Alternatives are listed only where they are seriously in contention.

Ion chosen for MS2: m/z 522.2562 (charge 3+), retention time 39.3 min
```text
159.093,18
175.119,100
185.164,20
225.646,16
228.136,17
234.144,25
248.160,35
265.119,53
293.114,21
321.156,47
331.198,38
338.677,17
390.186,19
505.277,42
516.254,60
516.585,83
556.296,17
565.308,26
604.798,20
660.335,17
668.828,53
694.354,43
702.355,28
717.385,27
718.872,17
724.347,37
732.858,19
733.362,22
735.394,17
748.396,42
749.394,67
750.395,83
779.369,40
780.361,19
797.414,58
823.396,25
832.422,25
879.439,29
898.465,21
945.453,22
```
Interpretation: QGKLDEAEEDFKR
Probability correct: 90%
Competing matches: none in contention
Modified residues: none | Molecular formula: C66H105N19O25 | Error: -3.9 ppm | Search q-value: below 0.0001 | Observed mass: 1563.747 Da | Residues whose order the peaks leave open: Q1-A7, F11-K12
Matched peaks: y1 at 175.119, y3 2+ at 225.646, y4 at 565.308, y5 at 694.354, y6 at 823.396, y5-H2O 2+ at 338.677, parent-H2O 3+ at 516.254, parent-NH3 3+ at 516.585

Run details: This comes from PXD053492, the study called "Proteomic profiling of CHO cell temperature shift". Derived from Cricetulus griseus. The sample: strain: CHO-K1 (monoclonal antibody producing); material: cells; medium: SFM-II; treatment: 37 °C (no shift). Proteins were digested with trypsin. For these measurements the instrument was Orbitrap Eclipse and fragmentation was done by HCD.